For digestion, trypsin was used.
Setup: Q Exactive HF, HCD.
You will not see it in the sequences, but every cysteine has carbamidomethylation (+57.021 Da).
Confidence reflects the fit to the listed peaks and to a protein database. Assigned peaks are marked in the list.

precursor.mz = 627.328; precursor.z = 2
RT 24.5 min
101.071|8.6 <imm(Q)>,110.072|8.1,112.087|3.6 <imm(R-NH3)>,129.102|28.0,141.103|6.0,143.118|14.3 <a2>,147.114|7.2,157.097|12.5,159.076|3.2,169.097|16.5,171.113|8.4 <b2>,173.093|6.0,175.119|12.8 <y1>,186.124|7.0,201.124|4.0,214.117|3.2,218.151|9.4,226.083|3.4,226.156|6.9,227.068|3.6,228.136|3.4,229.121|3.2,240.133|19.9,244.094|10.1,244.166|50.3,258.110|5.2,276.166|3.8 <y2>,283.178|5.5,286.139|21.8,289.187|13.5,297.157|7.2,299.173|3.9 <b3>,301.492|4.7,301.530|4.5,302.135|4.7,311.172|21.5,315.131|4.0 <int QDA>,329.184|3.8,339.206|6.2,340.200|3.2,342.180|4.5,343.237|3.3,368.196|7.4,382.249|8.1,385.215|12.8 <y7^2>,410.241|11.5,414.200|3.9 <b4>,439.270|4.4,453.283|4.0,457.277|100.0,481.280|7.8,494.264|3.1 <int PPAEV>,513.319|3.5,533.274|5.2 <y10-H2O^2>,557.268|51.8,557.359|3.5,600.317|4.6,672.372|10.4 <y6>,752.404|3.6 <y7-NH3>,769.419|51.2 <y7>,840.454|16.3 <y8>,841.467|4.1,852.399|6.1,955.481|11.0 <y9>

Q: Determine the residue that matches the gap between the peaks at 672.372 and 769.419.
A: A difference of 97.047 is observed; it matches proline (P), residue mass 97.053.

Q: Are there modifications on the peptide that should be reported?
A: Modifications to report: none.

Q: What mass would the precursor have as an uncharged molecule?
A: Applying (m/z − 1.00728) × 2 yields 1252.641 Da.

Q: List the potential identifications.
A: AVQDAPPAEVTR
Probability: 0.99

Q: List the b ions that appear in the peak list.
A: b2, b3 and b4.

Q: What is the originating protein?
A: ABC transporter permease (OGH68_29910, A0ABY6IGG0), residues 518 to 529.